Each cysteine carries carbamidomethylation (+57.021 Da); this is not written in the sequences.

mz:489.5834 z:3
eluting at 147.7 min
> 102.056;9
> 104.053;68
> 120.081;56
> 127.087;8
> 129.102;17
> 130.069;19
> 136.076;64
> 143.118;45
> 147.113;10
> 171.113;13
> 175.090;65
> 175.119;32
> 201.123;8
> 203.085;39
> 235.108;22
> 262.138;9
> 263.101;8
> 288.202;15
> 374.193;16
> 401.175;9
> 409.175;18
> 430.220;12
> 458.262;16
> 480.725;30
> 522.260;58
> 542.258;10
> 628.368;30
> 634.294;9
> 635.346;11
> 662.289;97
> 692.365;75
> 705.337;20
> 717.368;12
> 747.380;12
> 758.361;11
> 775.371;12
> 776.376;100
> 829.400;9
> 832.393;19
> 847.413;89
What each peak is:
147.11: y1
262.14: y2
409.18: y3
522.26: y4
635.35: y5
692.37: y6
401.18: b3
662.29: b6
775.37: b7
832.39: b8
129.10: y1-H2O
458.26: y4-CH4SO
628.37: y6-CH4SO
102.06: a1
634.29: a6
747.38: a7
104.05: immonium M
120.08: immonium F
Leading candidate: ERN[Deamidated]GFGIGILM[Oxidation]DK 95%
PTMs: deamidation on N3 and oxidation on M11
Molecular formula: C63H103N17O21S
Theoretical neutral mass: 1465.7235 Da
Bonds covered: 8 of 12
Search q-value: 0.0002
Precursor neutral mass: 1465.728 Da

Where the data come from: Conditions of this sample: organism: Synechococcus; treatment: cyanophage infection. The digest was prepared with trypsin. MS2 spectra: HCD, acquired on Q Exactive.